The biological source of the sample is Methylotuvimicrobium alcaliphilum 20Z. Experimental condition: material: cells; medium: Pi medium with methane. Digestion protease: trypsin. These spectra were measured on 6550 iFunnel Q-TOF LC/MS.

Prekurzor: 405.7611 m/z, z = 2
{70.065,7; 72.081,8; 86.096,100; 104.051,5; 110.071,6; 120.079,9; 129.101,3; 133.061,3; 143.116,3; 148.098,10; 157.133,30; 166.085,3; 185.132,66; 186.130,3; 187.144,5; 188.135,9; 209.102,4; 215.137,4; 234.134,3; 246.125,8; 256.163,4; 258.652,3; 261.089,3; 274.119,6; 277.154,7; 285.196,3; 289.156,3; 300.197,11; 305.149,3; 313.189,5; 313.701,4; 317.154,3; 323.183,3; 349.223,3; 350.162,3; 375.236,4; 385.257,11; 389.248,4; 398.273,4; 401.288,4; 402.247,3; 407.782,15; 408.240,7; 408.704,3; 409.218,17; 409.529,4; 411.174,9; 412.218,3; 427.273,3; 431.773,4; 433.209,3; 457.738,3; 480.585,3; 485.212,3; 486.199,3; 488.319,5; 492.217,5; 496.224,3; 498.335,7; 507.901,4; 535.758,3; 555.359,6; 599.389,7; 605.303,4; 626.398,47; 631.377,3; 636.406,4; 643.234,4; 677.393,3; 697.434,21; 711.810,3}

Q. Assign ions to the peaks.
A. 385.257 [y3], 498.335 [y4], 555.359 [y5], 626.398 [y6], 313.701 [y6^2+], 697.434 [y7], 349.223 [y7^2+], 185.132 [b2], 256.163 [b3], 313.189 [b4], 636.406 [b7], 157.133 [a2], 70.065 [P immonium], 86.096 [L/I immonium]

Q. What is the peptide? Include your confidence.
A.
1. IAAGLPLR 99%

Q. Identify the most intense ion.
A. The ion at m/z 86.096 is L/I immonium, corresponding to the immonium ion of leucine or isoleucine.